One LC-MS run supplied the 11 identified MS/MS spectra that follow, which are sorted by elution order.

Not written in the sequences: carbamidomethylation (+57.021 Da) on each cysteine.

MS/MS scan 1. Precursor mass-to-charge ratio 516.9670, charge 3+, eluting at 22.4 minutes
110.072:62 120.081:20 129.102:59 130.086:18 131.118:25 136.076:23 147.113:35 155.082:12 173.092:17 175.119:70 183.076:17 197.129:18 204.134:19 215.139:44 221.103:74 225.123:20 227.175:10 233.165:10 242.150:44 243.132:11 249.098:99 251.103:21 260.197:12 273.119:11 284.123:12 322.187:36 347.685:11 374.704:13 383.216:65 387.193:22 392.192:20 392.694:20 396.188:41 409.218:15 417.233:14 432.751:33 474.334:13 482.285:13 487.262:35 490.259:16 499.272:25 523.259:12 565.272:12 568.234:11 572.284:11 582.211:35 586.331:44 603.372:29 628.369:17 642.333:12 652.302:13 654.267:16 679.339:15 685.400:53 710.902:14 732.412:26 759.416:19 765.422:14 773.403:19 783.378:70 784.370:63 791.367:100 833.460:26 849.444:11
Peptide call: KLETGVHVVVGTPGR
Confidence in the match: 99%
Bond coverage: 7 of 14
Species: Psylliodes chrysocephalus
Assigned peaks:
110.072 Imm-H
175.119 y1
374.704 b7-NH3++
383.216 b7++
432.751 b8++
482.285 b9++
487.262 y5
586.331 y6
628.369 b6
685.400 y7
710.902 y14++
765.422 b7

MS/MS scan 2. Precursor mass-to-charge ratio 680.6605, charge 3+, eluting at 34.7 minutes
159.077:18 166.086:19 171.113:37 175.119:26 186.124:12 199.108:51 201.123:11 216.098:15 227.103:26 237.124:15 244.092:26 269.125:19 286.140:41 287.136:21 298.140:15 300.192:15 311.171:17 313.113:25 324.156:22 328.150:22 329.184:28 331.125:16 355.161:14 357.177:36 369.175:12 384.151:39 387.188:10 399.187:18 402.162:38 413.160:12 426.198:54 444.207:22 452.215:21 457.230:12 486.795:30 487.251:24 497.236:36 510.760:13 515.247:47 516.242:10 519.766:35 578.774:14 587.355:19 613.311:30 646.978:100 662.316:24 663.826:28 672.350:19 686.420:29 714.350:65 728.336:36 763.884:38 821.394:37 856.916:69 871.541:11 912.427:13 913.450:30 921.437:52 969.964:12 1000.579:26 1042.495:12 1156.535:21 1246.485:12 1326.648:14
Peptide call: TPEADVTGLNEGKDYQFR
Confidence in the match: 99%
Bond coverage: 12 of 17
Species: Psylliodes chrysocephalus
Assigned peaks:
171.113 a2
175.119 y1
199.108 b2
286.140 ADV internal
298.140 PEA internal
328.150 b3
357.177 LNE internal
387.188 ADVT internal
399.187 b4
457.230 y7++
578.774 y9++
613.311 y4
646.978 y17+++
663.826 y11++
728.336 y5
763.884 y13++
821.394 y14++
856.916 y15++
912.427 y16-H2O++
913.450 y7
921.437 y16++
969.964 y17++
1042.495 y8
1156.535 y9
1326.648 y11

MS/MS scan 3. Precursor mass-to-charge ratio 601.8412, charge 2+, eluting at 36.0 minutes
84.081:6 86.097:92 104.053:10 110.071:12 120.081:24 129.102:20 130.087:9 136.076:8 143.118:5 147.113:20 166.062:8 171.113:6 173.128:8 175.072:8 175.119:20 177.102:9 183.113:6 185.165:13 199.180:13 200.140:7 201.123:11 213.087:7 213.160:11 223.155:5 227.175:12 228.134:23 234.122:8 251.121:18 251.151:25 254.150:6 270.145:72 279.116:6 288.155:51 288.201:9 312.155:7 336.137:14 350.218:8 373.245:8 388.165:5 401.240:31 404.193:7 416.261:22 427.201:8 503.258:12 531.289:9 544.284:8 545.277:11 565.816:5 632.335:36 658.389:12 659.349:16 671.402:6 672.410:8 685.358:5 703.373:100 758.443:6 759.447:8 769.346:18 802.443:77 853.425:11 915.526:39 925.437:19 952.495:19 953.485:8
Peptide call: SSILVATDVAAR
Confidence in the match: 99%
Bond coverage: 8 of 11
Species: Psylliodes chrysocephalus
Assigned peaks:
86.097 Imm-L/I
143.118 VA-CO internal
171.113 VA internal
173.128 SI-CO internal
175.072 b2
175.119 y1
183.113 SI-H2O internal
185.165 LV-CO internal
199.180 IL-CO internal
201.123 SI internal
213.160 LV internal
227.175 IL internal
270.145 b3-H2O
288.155 b3
373.245 a4
401.240 b4
416.261 y4
531.289 y5
632.335 y6
685.358 y7-H2O
703.373 y7
802.443 y8
915.526 y9

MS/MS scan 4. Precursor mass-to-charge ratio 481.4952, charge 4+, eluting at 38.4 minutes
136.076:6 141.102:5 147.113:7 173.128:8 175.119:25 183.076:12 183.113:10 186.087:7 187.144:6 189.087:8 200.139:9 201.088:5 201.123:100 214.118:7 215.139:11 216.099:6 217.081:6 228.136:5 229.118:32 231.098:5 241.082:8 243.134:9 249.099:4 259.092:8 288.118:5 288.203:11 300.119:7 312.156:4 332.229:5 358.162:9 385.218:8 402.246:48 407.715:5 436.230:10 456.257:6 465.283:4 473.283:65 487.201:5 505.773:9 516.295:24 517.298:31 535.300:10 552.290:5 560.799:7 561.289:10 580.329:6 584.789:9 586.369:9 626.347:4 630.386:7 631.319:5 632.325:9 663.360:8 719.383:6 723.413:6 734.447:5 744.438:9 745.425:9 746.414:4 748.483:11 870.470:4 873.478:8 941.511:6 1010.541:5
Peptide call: DLEEANIQHEGTLANLR
Confidence in the match: 99%
Bond coverage: 12 of 16
Species: Psylliodes chrysocephalus
Assigned peaks:
175.119 y1
183.076 EA-H2O internal
186.087 AN internal
187.144 TL-CO internal
200.139 NI-CO internal
201.088 EA internal
201.123 a2
215.139 TL internal
228.136 NI internal
229.118 b2
231.098 EE-CO internal
241.082 EE-H2O internal
243.134 LE internal
259.092 EE internal
288.118 EGT internal
288.203 y2
358.162 b3
385.218 y3-NH3
402.246 y3
456.257 y4-NH3
473.283 y4
487.201 b4
505.773 y9++
560.799 y10-H2O++
561.289 y10-NH3++
586.369 y5
626.347 y11++
744.438 y7
873.478 y8
1010.541 y9

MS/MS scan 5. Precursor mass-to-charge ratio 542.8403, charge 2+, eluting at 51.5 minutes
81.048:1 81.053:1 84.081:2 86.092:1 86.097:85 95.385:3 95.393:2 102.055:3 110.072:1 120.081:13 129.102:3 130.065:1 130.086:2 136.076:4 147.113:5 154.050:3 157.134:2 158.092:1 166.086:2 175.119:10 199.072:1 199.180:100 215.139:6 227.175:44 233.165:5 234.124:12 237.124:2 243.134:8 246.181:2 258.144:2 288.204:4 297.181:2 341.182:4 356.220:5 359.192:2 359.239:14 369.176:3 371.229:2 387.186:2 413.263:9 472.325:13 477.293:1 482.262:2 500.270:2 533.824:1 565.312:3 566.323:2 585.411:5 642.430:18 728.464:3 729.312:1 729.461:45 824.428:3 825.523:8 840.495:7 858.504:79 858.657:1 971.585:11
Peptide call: LLESGLIAIR
Confidence in the match: 99%
Bond coverage: 9 of 9
Species: Psylliodes chrysocephalus
Assigned peaks:
86.097 Imm-L/I
102.055 Imm-E
158.092 y1-NH3
175.119 y1
199.180 a2
215.139 LE-CO internal
227.175 b2
243.134 LE internal
258.144 SGL internal
288.204 y2
356.220 b3
359.239 y3
371.229 SGLI internal
387.186 LESG internal
472.325 y4
477.293 y9-H2O++
482.262 b5-H2O
500.270 b5
585.411 y5
642.430 y6
729.461 y7
840.495 y8-H2O
858.504 y8
971.585 y9

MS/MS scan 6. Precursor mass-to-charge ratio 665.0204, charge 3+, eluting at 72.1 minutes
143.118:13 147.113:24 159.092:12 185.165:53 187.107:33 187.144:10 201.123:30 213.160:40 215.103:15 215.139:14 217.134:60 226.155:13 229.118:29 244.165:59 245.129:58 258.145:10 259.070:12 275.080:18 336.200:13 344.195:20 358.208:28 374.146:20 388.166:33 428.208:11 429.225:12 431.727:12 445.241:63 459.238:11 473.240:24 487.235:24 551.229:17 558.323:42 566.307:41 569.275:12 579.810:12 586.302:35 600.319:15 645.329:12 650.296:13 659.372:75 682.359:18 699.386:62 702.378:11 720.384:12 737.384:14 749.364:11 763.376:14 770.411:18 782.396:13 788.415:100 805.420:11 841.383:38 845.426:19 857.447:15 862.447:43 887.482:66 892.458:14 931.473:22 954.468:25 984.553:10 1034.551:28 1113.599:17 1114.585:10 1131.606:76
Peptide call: IVVCNLYPFVETISNPK
Confidence in the match: 99%
Bond coverage: 13 of 16
Species: Psylliodes chrysocephalus
Assigned peaks:
147.113 y1
185.165 a2
187.144 TI-CO internal
201.123 IS internal
213.160 b2
215.139 TI internal
217.134 PF-CO internal
226.155 y2-H2O
229.118 VE internal
244.165 y2
245.129 PF internal
275.080 CN internal
344.195 PFV internal
358.208 y3
374.146 VCN internal
388.166 CNL internal
445.241 y4
473.240 PFVE internal
487.235 VCNL internal
551.229 CNLY internal
558.323 y5
566.307 y10++
569.275 b5-NH3
586.302 b5
659.372 y6
682.359 b6-NH3
699.386 b6
770.411 y7-H2O
788.415 y7
845.426 b7-NH3
862.447 b7
887.482 y8
931.473 y16-H2O++
1034.551 y9
1113.599 y10-H2O
1114.585 y10-NH3
1131.606 y10

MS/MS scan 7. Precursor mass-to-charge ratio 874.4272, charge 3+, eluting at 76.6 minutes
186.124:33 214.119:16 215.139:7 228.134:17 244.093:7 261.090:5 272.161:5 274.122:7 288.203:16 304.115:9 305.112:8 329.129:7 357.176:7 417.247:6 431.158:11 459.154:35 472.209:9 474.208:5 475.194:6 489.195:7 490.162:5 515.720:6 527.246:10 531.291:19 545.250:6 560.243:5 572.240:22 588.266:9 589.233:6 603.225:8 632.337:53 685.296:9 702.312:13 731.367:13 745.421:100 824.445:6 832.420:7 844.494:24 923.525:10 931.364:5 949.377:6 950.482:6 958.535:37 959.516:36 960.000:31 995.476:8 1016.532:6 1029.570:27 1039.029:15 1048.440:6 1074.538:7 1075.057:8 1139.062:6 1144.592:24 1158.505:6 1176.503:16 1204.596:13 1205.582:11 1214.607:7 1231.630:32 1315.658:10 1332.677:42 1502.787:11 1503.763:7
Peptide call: LNEDMVCSVAGITSDANVLTNELR
Confidence in the match: 99%
Bond coverage: 19 of 23
Species: Psylliodes chrysocephalus
Assigned peaks:
186.124 NV-CO internal
214.119 NV internal
215.139 IT internal
228.134 b2
244.093 NE internal
272.161 GIT internal
288.203 y2
304.115 TSD internal
357.176 b3
417.247 y3
472.209 b4
490.162 NEDM internal
531.291 y4
632.337 y5
702.312 b6
745.421 y6
844.494 y7
931.364 b8-H2O
949.377 b8
958.535 y8
1029.570 y9
1048.440 b9
1144.592 y10
1176.503 b11
1214.607 y11-NH3
1231.630 y11
1315.658 y12-NH3
1332.677 y12
1502.787 y14

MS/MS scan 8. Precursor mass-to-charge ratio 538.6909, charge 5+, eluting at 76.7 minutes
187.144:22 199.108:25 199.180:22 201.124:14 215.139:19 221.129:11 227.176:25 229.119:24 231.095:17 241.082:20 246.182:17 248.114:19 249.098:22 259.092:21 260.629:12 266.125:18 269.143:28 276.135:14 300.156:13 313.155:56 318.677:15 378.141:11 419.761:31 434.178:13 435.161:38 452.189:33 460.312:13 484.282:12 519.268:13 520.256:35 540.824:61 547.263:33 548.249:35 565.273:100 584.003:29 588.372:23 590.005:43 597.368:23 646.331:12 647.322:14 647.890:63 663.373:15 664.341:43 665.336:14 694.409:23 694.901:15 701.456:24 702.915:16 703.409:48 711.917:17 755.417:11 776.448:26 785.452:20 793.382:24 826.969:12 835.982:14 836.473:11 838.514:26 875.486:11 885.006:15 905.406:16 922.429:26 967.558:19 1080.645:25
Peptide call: QHEGIVEEPTFQTILEHIQTLVK
Confidence in the match: 99%
Bond coverage: 18 of 22
Species: Psylliodes chrysocephalus
Assigned peaks:
187.144 TI-CO internal
199.108 PT internal
199.180 IL-CO internal
201.124 VE-CO internal
215.139 TI internal
227.176 IL internal
229.119 VE internal
231.095 EE-CO internal
241.082 EE-H2O internal
246.182 y2
248.114 b2-H2O
249.098 b2-NH3
259.092 EE internal
266.125 b2
276.135 FQ internal
300.156 EGI internal
378.141 b3-NH3
419.761 y7++
434.178 b4-H2O
435.161 b4-NH3
452.189 b4
460.312 y4
484.282 y8++
540.824 y9++
547.263 b5-H2O
548.249 b5-NH3
565.273 b5
588.372 y5
590.005 y15+++
597.368 y10++
646.331 b6-H2O
647.890 y11++
664.341 b6
701.456 y6
702.915 y12-H2O++
703.409 y12-NH3++
711.917 y12++
776.448 y13-H2O++
785.452 y13++
793.382 b7
826.969 y14-H2O++
835.982 y14++
838.514 y7
905.406 b8-NH3
922.429 b8
967.558 y8
1080.645 y9

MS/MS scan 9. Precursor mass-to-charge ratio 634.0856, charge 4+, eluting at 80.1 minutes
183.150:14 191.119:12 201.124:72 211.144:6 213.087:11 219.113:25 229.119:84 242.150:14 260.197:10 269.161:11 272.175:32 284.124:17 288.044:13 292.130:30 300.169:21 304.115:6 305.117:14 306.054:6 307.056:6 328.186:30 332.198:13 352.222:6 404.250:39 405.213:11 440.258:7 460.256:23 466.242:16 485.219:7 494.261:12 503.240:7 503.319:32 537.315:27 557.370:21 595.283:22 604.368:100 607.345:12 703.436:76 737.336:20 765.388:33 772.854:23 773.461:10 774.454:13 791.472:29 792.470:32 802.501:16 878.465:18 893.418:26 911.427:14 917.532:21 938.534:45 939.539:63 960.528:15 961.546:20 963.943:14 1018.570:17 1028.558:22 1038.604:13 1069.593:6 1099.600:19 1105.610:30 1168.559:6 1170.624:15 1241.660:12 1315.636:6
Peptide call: FAIQYGSGSLSGFLSTDVVTVGSLK
Confidence in the match: 99%
Bond coverage: 15 of 24
Species: Psylliodes chrysocephalus
Assigned peaks:
191.119 a2
219.113 b2
260.197 y2
292.130 SGF internal
304.115 STD internal
332.198 b3
352.222 y7++
404.250 y4
405.213 IQY internal
460.256 b4
503.319 y5
604.368 y6
703.436 y7
802.501 y8
893.418 b9-H2O
911.427 b9
917.532 y9
1018.570 y10
1105.610 y11
1168.559 b12
1315.636 b13

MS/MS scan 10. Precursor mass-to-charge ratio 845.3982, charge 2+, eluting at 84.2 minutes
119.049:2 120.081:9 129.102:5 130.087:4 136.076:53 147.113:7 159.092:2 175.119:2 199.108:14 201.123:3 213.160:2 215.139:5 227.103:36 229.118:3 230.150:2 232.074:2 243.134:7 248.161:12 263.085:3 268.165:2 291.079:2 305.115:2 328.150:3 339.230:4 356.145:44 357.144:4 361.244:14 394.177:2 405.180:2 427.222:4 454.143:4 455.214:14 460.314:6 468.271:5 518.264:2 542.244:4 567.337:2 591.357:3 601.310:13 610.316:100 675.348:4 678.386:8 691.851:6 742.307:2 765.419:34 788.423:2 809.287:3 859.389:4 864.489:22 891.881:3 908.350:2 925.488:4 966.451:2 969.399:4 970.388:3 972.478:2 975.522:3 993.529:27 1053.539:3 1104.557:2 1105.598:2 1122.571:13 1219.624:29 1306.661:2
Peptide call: CFYPEEVSSMVLTK
Confidence in the match: 99%
Bond coverage: 12 of 13
Species: Psylliodes chrysocephalus
Assigned peaks:
120.081 Imm-F
129.102 y1-H2O
130.087 y1-NH3
136.076 Imm-Y
147.113 y1
199.108 PE-CO internal
201.123 EV-CO internal
213.160 VL internal
215.139 LT internal
227.103 PE internal
229.118 EV internal
230.150 y2-H2O
248.161 y2
356.145 PEE internal
361.244 y3
405.180 VSSM internal
455.214 PEEV internal
460.314 y4
542.244 PEEVS internal
591.357 y5
601.310 y11-H2O++
610.316 y11++
678.386 y6
691.851 y12++
765.419 y7
864.489 y8
975.522 y9-H2O
993.529 y9
1104.557 y10-H2O
1122.571 y10
1219.624 y11

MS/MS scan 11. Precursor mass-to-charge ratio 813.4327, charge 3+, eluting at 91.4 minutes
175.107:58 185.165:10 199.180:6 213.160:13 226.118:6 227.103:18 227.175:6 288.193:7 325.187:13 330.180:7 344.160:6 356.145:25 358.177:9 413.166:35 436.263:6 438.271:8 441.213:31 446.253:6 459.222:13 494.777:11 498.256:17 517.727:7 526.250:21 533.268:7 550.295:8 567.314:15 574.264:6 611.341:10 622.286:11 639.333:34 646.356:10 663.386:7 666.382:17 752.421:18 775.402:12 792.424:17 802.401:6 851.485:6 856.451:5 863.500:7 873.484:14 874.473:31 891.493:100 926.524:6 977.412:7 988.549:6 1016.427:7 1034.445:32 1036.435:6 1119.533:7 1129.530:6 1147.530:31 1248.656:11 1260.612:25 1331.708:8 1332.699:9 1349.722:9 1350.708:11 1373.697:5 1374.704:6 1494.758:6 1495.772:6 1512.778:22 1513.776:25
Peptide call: GPAPLNLEVPPYTYPEEGLLIVG
Confidence in the match: 99%
Bond coverage: 12 of 22
Species: Psylliodes chrysocephalus
Assigned peaks:
175.107 y2
226.118 b3
288.193 y3
325.187 PLN internal
356.145 PEE internal
358.177 PPY internal
413.166 PEEG internal
436.263 b5
438.271 PLNL internal
459.222 PPYT internal
526.250 PEEGL internal
533.268 b6-NH3
550.295 b6
567.314 PLNLE internal
622.286 PPYTY internal
639.333 PEEGLL internal
646.356 b7-NH3
663.386 b7
666.382 PLNLEV internal
775.402 b8-NH3
792.424 b8
863.500 a9
873.484 b9-H2O
874.473 b9-NH3
891.493 b9
926.524 y9
988.549 b10
1248.656 b12
1331.708 b13-H2O
1332.699 b13-NH3
1349.722 b13
1494.758 b14-H2O
1495.772 b14-NH3
1512.778 b14
1513.776 b14 isotope

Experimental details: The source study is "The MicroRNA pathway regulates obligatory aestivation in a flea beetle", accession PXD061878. The sample was obtained from Psylliodes chrysocephalus. The study asks whether the microRNA pathway regulates obligatory summer dormancy (aestivation) in the cabbage stem flea beetle. Female adults fed dsRNA against Dicer-1 and Drosha, or control dsRNA against GFP, were sampled before aestivation (5 days) and during aestivation (15 days), with controls also at 30 days. Whole-body proteomes were compared by label-free quantification. The sample: material: whole body, adult females (pool of 4). The proteins were cleaved with trypsin. Fragmentation was carried out by HCD, with Q Exactive as the instrument.